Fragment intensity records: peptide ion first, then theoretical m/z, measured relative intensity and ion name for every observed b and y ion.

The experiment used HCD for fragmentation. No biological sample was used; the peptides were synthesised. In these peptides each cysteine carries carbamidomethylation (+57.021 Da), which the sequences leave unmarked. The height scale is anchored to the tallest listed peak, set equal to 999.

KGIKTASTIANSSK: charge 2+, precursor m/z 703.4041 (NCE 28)
147.113 161 y1
186.124 69 b2
234.145 290 y2
299.208 542 b3
321.177 347 y3
427.303 611 b4
435.220 319 y4
506.257 355 y5
528.350 130 b5
554.304 224 y11++
586.835 87 b12++
599.388 190 b6
610.846 215 y12++
619.341 83 y6
630.351 145 b13++
639.357 918 y13++
720.389 179 y7
787.467 90 b8
807.421 388 y8
878.458 453 y9
900.551 282 b9
971.588 266 b10
979.505 999 y10
1085.631 172 b11
1107.600 429 y11
1172.663 116 b12
1220.684 111 y12
1259.695 107 b13
1277.706 263 y13

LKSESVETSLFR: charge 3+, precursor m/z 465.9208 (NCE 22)
175.119 77 y1
218.139 37 y3++
242.186 117 b2
261.655 97 y4++
312.179 268 y5++
322.187 442 y2
322.684 93 b6++
376.701 47 y6++
387.206 238 b7++
426.235 13 y7++
435.271 388 y3
437.729 75 b8++
458.261 56 b4
522.303 687 y4
545.293 257 b5
623.351 999 y5
641.836 75 y11++
644.361 405 b6
752.394 454 y6
773.404 262 b7
874.452 58 b8
961.484 20 b9

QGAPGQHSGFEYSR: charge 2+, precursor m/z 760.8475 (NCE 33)
175.119 78 y1
186.087 121 b2
257.124 146 b3
262.151 49 y2
354.177 20 b4
411.199 43 b5
425.214 103 y3
491.723 102 y8++
539.257 10 b6
554.257 47 y4
584.263 58 y10++
632.789 999 y11++
668.307 126 y12++
676.316 13 b7
696.818 37 y13++
701.325 39 y5
758.347 199 y6
845.379 370 y7
982.438 313 y8
1096.481 11 b11
1110.496 34 y9
1167.518 105 y10
1264.571 268 y11
1335.608 16 y12

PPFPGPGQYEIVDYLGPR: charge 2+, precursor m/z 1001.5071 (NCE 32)
175.119 54 y1
195.113 98 b2
272.172 18 y2
329.193 76 y3
342.181 219 b3
439.234 25 b4
442.277 26 y4
496.255 64 b5
605.341 486 y5
720.367 65 y6
753.883 157 y13++
782.394 70 y14++
819.436 76 y7
830.920 999 y15++
904.454 261 y16++
932.520 94 y8
952.981 77 y17++
1061.563 82 y9
1070.494 23 b10
1224.626 155 y10
1352.684 21 y11
1397.674 172 b13
1409.706 22 y12
1506.759 127 y13
1563.780 113 y14
1660.833 400 y15
1807.901 61 y16

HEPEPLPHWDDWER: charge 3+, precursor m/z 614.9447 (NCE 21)
175.119 54 y1
267.109 430 b2
469.230 73 b8++
490.241 32 y3
493.204 83 b4
562.270 21 b9++
570.747 182 y8++
675.815 173 y10++
677.297 29 b11++
703.341 82 b6
720.295 55 y5
788.863 999 y12++
800.394 22 b7
834.857 28 b13++
853.384 52 y13++
906.374 26 y6
1043.433 19 y7
1140.486 66 y8

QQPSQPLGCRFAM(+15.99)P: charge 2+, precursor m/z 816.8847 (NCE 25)
116.071 24 y1
257.124 387 b2
263.106 92 y2
441.209 48 b4
532.754 70 y9++
569.268 106 b5
637.313 25 y5
688.826 999 y12++
759.353 255 b13++
797.343 27 y6
854.365 126 y7
1064.502 717 y9
1192.560 46 y10
1279.592 19 y11
1370.663 41 b12
1376.645 544 y12

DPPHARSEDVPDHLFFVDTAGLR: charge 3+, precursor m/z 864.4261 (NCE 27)
175.119 145 y1
517.309 237 y5
601.283 289 b11++
632.336 172 y6
638.346 128 y11++
727.326 344 b13++
731.405 186 y7
744.386 310 y13++
783.868 241 b14++
793.920 999 y14++
878.473 341 y8
890.411 428 b8
1005.438 299 b9
1025.542 725 y9
1104.507 107 b10
1138.625 193 y10
1201.560 116 b11
1316.587 107 b12

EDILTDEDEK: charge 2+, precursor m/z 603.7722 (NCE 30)
147.113 74 y1
245.077 445 b2
276.155 132 y2
358.161 199 b3
391.182 79 y3
471.245 11 b4
520.225 128 y4
572.293 21 b5
635.252 281 y5
736.300 999 y6
816.362 6 b7
849.384 676 y7
962.468 153 y8
1077.495 45 y9

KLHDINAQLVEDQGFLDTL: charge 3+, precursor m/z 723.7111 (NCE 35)
132.102 682 y1
233.150 999 y2
242.186 85 b2
304.182 38 b5++
348.177 84 y3
361.203 37 b6++
379.245 135 b3
396.722 266 b7++
460.751 819 b8++
461.261 327 y4
494.272 178 b4
517.293 893 b9++
566.827 310 b10++
607.356 250 b5
631.349 171 b11++
688.862 192 b12++
721.399 180 b6
752.891 96 b13++
781.402 508 b14++
792.436 293 b7
854.936 117 b15++
920.495 567 b8
1033.579 440 b9
1132.647 317 b10
1261.690 73 b11
1376.717 53 b12

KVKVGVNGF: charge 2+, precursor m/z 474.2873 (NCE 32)
166.086 999 y1
223.108 795 y2
228.171 269 b2
337.151 201 y3
356.266 166 b3
363.237 50 b7++
391.748 116 b8++
455.334 240 b4
493.241 73 y5
512.355 138 b5
592.309 136 y6
611.424 404 b6
720.404 810 y7
725.467 314 b7
782.488 227 b8
819.472 699 y8